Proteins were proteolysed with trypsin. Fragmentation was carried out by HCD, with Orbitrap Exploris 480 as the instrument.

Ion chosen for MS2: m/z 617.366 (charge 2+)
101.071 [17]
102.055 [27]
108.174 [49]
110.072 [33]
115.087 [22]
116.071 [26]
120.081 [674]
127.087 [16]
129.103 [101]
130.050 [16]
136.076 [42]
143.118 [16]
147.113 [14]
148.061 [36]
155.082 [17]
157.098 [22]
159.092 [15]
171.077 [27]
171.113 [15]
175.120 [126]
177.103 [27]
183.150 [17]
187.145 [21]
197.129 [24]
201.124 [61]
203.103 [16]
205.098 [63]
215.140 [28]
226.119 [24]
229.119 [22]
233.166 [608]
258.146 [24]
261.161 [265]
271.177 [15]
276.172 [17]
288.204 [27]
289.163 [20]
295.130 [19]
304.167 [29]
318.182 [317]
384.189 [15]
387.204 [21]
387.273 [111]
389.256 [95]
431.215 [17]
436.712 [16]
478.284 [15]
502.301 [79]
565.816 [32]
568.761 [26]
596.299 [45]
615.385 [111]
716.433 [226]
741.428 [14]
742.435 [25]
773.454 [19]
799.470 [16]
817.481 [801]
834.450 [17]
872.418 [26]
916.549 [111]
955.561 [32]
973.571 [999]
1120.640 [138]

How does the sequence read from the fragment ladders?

The precursor m/z of 617.366 at charge 2+ translates to a neutral mass of 1232.717 Da.

Take water plus a proton (19.018) as the start and read the y series from the C-terminus:
y1 175.120: +156.102 = R
y2 288.204: +113.084 = L/I
y3 387.273: +99.069 = V
y4 502.301: +115.028 = D
y5 615.385: +113.084 = L/I
y6 716.433: +101.048 = T
y7 817.481: +101.048 = T
y8 916.549: +99.068 = V
y9 973.571: +57.022 = G
y10 1120.640: +147.069 = F
Step from the final y ion to the whole peptide (MH+): 113.08 = L/I

The b-ion series, read from the N-terminus, with a start of 1.007 (one proton):
b2 261.161: +260.154 = a mass that would fit F + L/I
b3 318.182: +57.021 = G

The matched peptide reads LFGVTTLDVIR and has a calculated mass of 1232.713 Da. Telling L from I takes more than these masses.

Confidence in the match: 0.99
Ion assignments: 120.081 is imm. F; 129.103 is internal GV-CO; 157.098 is internal GV; 175.120 is y1; 177.103 is internal FG-CO; 187.145 is internal TL-CO; 197.129 is internal TL-H2O; 201.124 is internal VT; 203.103 is internal TT; 205.098 is internal FG; 215.140 is internal TL; 229.119 is internal LD; 233.166 is a2; 258.146 is internal GVT; 261.161 is b2; 271.177 is y2-NH3; 288.204 is y2; 304.167 is internal FGV; 318.182 is b3; 387.273 is y3; 431.215 is internal TTLD; 478.284 is y9-H2O²⁺; 502.301 is y4; 615.385 is y5; 716.433 is y6; 799.470 is y7-H2O; 817.481 is y7; 916.549 is y8; 955.561 is y9-H2O; 973.571 is y9; 1120.640 is y10